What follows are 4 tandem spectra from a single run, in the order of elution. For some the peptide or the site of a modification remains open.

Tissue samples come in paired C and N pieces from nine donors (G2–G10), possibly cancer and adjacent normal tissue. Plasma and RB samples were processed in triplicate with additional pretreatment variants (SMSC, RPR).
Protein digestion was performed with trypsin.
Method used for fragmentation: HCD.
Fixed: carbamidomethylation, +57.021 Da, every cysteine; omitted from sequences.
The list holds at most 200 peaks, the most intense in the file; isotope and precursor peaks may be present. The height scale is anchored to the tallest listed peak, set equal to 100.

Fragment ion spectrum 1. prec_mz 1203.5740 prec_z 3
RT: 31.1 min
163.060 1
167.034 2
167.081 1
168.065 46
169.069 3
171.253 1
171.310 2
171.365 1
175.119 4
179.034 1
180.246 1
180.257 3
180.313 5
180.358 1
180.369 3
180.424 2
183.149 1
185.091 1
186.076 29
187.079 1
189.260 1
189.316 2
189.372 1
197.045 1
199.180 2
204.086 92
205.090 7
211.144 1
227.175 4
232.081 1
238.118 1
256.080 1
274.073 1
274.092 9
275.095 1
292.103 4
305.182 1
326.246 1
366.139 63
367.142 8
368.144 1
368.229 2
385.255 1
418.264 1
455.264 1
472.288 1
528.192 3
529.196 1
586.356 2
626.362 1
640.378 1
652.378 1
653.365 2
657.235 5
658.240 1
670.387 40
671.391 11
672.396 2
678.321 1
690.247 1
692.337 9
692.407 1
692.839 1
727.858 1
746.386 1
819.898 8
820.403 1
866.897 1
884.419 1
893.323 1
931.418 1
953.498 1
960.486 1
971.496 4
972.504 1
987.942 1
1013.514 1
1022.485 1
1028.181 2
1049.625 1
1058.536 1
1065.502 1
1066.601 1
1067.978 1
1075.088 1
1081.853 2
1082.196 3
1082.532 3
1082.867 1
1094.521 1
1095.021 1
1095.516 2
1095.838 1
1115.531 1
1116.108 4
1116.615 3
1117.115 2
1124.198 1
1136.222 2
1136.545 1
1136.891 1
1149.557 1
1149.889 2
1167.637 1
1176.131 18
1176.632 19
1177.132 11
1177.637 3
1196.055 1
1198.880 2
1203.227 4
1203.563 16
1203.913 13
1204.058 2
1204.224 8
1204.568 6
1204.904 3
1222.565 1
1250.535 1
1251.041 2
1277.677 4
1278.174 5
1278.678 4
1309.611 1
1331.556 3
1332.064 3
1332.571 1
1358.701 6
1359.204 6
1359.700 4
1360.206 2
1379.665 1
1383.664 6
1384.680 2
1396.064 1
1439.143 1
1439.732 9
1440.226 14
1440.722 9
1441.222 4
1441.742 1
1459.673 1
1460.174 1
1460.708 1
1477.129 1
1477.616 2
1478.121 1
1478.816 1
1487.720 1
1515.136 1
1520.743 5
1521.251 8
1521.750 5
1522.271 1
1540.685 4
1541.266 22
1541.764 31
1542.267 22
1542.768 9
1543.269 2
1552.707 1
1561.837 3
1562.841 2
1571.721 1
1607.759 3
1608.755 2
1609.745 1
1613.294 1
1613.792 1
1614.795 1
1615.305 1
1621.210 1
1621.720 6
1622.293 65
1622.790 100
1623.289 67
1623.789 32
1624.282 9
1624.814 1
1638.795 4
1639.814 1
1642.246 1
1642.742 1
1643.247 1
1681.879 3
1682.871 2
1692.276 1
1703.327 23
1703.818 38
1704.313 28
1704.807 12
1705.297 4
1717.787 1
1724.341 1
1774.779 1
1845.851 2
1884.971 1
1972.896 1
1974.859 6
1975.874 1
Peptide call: IIVPLNNRENISDPTSPLR with an N-glycan of about 1461 Da, composition not settled [90%]
Fragment ions: internal SP-H2O (167.081); HexNAc-2H2O (168.065); HexNAc-2H2O isotope (169.069); y1 (175.119); internal PL-CO (183.149); internal SP (185.091); HexNAc-H2O (186.076); HexNAc-H2O isotope (187.079); a2 (199.180); HexNAc (204.086); HexNAc isotope (205.090); internal PL (211.144); b2 (227.175); HexHexNAc (366.139); HexHexNAc isotope (367.142); HexHexNAc 2nd isotope (368.144); y3-NH3 (368.229); y3 (385.255); Hex2HexNAc (528.192); Hex2HexNAc isotope (529.196); y6-H2O (652.378); y6-NH3 (653.365); y6 (670.387); y6 isotope (671.391); y6 2nd isotope (672.396); Y1++ (1176.131); Y1++ isotope (1176.632); Y1++ 2nd isotope (1177.132); Y1++ 3rd isotope (1177.637); Y2++ (1277.677); Y2++ isotope (1278.174); Y2++ 2nd isotope (1278.678); Y3++ (1358.701); Y3++ isotope (1359.204); Y3++ 2nd isotope (1359.700); Y3++ 3rd isotope (1360.206); Y4++ (1439.732); Y4++ isotope (1440.226); Y4++ 2nd isotope (1440.722); Y4++ 3rd isotope (1441.222); Y5++ (1520.743); Y5++ isotope (1521.251); Y5++ 2nd isotope (1521.750)

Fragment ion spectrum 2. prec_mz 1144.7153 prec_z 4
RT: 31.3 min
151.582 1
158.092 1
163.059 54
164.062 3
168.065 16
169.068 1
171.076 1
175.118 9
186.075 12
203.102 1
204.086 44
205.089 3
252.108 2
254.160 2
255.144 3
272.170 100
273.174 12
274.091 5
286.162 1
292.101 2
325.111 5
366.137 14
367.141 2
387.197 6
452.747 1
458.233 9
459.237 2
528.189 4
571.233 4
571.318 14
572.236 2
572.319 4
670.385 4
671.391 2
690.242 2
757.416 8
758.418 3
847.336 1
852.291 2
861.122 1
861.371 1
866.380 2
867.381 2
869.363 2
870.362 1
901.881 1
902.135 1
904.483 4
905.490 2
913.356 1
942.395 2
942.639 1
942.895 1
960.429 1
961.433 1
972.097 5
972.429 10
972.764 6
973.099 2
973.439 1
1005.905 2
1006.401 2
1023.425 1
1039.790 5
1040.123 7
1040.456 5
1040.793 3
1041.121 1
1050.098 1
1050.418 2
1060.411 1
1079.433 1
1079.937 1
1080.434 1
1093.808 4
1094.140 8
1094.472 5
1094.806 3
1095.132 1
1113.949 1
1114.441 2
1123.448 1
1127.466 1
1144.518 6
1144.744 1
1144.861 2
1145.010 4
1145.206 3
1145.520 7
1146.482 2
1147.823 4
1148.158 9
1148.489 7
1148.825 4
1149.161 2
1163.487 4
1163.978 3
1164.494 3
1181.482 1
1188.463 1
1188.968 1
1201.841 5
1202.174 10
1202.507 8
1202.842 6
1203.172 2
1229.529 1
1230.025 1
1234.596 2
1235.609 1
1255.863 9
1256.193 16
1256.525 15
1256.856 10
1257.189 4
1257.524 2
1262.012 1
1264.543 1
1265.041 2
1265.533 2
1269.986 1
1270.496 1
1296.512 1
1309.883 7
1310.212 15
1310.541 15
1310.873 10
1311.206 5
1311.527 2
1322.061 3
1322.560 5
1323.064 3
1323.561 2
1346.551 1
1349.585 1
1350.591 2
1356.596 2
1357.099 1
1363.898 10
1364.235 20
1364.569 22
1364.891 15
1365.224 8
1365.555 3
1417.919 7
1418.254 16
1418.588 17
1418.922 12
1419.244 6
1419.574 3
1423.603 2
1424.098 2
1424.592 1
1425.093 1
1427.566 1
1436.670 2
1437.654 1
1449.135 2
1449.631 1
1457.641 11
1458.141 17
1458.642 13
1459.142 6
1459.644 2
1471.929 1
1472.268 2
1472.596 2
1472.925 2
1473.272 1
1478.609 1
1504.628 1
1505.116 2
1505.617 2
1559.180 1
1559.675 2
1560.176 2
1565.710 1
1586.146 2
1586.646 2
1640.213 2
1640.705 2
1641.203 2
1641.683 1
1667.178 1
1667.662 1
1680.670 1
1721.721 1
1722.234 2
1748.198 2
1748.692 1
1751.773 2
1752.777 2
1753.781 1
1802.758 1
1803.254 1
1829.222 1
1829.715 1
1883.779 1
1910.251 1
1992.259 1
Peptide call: HNNDTQHIWESDSNEFSVIADPR carrying about 1865 Da of N-glycan of unsettled composition [90%]
Fragment ions: y1-NH3 (158.092); HexNAc-2H2O (168.065); HexNAc-2H2O isotope (169.068); y1 (175.118); HexNAc-H2O (186.075); HexNAc (204.086); HexNAc isotope (205.089); b2 (252.108); y2-H2O (254.160); y2-NH3 (255.144); y2 (272.170); y2 isotope (273.174); y5++ (286.162); HexHexNAc (366.137); HexHexNAc isotope (367.141); y3 (387.197); y8++ (452.747); y4 (458.233); y4 isotope (459.237); Hex2HexNAc (528.189); y5 (571.318); y5 isotope (572.319); y6 (670.385); y6 isotope (671.391); y7 (757.416); y7 isotope (758.418); b7 (847.336); y8 (904.483); y8 isotope (905.490); b8 (960.429); b8 isotope (961.433); Y1+++ (972.097); Y1+++ isotope (972.429); Y1+++ 2nd isotope (972.764); Y1+++ 3rd isotope (973.099); Y2+++ (1039.790); Y2+++ isotope (1040.123); Y2+++ 2nd isotope (1040.456); Y2+++ 3rd isotope (1040.793); Y3+++ (1093.808); Y3+++ isotope (1094.140); Y3+++ 2nd isotope (1094.472); Y3+++ 3rd isotope (1094.806); Y4+++ (1147.823); Y4+++ isotope (1148.158); Y4+++ 2nd isotope (1148.489); Y4+++ 3rd isotope (1148.825); Y5+++ (1201.841); Y5+++ isotope (1202.174); Y5+++ 2nd isotope (1202.507); Y5+++ 3rd isotope (1202.842); y11 (1234.596); y11 isotope (1235.609); y13 (1436.670); Y1++ (1457.641); Y1++ isotope (1458.141); Y1++ 2nd isotope (1458.642); Y1++ 3rd isotope (1459.142); Y2++ (1559.180); Y2++ isotope (1559.675); Y2++ 2nd isotope (1560.176); y14 (1565.710); Y3++ (1640.213); Y3++ isotope (1640.705); Y3++ 2nd isotope (1641.203); y15 (1751.773); y15 isotope (1752.777); y15 2nd isotope (1753.781)

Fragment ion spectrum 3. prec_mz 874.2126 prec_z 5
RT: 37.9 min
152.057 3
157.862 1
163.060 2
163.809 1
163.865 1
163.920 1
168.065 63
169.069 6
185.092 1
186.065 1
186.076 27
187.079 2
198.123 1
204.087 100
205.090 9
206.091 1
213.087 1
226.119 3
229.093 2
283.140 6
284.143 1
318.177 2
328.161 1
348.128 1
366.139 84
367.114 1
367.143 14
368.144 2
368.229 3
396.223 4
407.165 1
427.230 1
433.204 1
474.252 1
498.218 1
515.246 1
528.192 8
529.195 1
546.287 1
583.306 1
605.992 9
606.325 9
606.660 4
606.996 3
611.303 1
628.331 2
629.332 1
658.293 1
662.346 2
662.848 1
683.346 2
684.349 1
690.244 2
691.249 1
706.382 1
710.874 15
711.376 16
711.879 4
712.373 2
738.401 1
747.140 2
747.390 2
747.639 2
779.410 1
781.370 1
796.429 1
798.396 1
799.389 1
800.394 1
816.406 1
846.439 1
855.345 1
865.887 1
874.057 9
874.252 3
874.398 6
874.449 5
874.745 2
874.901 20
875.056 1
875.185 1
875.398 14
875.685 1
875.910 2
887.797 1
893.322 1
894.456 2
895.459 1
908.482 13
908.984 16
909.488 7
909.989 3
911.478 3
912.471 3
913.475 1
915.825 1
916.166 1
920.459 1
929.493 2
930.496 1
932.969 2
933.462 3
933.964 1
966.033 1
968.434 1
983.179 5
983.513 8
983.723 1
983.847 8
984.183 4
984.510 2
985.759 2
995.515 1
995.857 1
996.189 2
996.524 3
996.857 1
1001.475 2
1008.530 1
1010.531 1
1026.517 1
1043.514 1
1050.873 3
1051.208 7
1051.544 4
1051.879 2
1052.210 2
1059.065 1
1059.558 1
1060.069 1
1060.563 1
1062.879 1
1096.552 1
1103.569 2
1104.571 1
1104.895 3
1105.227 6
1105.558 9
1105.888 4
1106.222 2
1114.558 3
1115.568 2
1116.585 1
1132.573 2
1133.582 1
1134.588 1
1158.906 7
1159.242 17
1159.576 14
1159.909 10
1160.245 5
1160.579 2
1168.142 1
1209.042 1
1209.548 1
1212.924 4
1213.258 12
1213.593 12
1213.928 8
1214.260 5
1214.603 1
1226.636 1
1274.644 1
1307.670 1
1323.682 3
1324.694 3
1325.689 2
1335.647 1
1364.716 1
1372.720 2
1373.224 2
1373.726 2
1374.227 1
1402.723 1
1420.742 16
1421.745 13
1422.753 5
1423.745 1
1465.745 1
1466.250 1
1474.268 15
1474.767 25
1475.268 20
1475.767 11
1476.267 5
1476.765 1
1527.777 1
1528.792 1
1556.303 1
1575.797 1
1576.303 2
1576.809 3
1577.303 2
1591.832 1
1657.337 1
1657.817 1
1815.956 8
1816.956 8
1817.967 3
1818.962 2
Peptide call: IADTN[+1622.5816]ITSIPQGLPPSLTELHLDGNK [90%]
Cleavages seen: 11 of 25
Fragment ions: HexNAc-2H2O (168.065); HexNAc-2H2O isotope (169.069); internal PS (185.092); HexNAc-H2O (186.076); HexNAc-H2O isotope (187.079); internal PQ-CO (198.123); HexNAc (204.087); HexNAc isotope (205.090); HexNAc 2nd isotope (206.091); internal PQ (226.119); internal PQG (283.140); internal PQG isotope (284.143); y3 (318.177); HexHexNAc (366.139); HexHexNAc isotope (367.143); HexHexNAc 2nd isotope (368.144); internal IPQG (396.223); y4 (433.204); b5-NH3 (498.218); b5 (515.246); Hex2HexNAc (528.192); Hex2HexNAc isotope (529.195); y17+++ (605.992); y17+++ isotope (606.325); y17+++ 2nd isotope (606.660); y17+++ 3rd isotope (606.996); b6-NH3 (611.303); b6 (628.331); b6 isotope (629.332); y12++ (662.346); y12++ isotope (662.848); y6 (683.346); y6 isotope (684.349); y13++ (710.874); y13++ isotope (711.376); y13++ 2nd isotope (711.879); y7 (796.429); b8-H2O (798.396); b8-NH3 (799.389); b8-NH3 isotope (800.394); y17++ (908.482); y17++ isotope (908.984); y17++ 2nd isotope (909.488); y17++ 3rd isotope (909.989); b9-H2O (911.478); b9 (929.493); b9 isotope (930.496); Y1+++ (983.179); Y1+++ isotope (983.513); Y1+++ 2nd isotope (983.847); Y1+++ 3rd isotope (984.183); y9 (1026.517); Y2+++ (1050.873); Y2+++ isotope (1051.208); Y2+++ 2nd isotope (1051.544); Y2+++ 3rd isotope (1051.879); y20++ (1059.065); y20++ isotope (1059.558); y20++ 2nd isotope (1060.069); y20++ 3rd isotope (1060.563); Y3+++ (1104.895); Y3+++ isotope (1105.227); Y3+++ 2nd isotope (1105.558); Y3+++ 3rd isotope (1105.888); Y4+++ (1158.906); Y4+++ isotope (1159.242); Y4+++ 2nd isotope (1159.576); Y4+++ 3rd isotope (1159.909); Y5+++ (1212.924); Y5+++ isotope (1213.258); Y5+++ 2nd isotope (1213.593); Y5+++ 3rd isotope (1213.928); y11 (1226.636); y12 (1323.682); y12 isotope (1324.694); y12 2nd isotope (1325.689); Y0++ (1372.720); Y0++ isotope (1373.224); Y0++ 2nd isotope (1373.726); Y0++ 3rd isotope (1374.227); y13-H2O (1402.723); y13 (1420.742); y13 isotope (1421.745); y13 2nd isotope (1422.753); y13 3rd isotope (1423.745); Y1++ (1474.268); Y1++ isotope (1474.767); Y1++ 2nd isotope (1475.268); Y1++ 3rd isotope (1475.767); Y2++ (1575.797); Y2++ isotope (1576.303); Y2++ 2nd isotope (1576.809); Y2++ 3rd isotope (1577.303); y17 (1815.956); y17 isotope (1816.956); y17 2nd isotope (1817.967); y17 3rd isotope (1818.962)

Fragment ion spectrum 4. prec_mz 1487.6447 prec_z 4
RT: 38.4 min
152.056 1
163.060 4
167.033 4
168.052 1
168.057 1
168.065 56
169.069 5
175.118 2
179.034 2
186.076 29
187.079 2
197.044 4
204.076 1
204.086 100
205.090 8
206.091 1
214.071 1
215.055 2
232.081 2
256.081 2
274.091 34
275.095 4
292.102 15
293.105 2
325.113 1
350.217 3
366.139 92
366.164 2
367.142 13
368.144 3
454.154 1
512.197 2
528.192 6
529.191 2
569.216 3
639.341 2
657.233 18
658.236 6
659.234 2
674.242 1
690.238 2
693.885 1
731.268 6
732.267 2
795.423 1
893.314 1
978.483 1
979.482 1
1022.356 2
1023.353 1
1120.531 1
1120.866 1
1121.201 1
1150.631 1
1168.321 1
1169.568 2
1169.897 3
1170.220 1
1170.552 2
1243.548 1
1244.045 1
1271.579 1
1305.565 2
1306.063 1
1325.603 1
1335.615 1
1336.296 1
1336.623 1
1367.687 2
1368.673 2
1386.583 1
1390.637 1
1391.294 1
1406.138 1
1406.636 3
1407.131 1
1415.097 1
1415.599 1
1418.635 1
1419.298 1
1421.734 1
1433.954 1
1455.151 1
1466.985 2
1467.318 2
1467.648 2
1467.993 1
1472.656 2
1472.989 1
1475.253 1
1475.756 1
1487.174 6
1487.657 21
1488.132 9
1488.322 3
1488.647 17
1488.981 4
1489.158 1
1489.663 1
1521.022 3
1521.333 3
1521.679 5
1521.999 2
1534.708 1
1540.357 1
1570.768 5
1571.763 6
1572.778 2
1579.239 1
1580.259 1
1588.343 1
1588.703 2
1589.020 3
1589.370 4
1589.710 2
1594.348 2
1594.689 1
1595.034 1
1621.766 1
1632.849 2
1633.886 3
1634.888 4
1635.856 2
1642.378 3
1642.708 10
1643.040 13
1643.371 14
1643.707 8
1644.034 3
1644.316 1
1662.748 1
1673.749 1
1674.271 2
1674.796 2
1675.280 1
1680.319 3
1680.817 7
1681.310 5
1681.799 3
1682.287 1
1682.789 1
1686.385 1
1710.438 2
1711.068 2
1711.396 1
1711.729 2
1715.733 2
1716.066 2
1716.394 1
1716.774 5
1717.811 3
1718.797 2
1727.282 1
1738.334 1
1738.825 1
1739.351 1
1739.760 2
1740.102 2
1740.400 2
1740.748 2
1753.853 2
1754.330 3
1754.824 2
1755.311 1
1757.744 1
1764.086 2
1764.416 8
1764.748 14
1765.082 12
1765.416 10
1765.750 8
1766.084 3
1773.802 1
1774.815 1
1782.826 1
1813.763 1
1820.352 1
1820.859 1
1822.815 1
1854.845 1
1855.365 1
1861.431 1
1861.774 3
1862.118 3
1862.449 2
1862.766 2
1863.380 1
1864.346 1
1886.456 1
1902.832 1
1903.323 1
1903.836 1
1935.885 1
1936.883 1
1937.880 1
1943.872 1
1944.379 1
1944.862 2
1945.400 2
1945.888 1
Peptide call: unassigned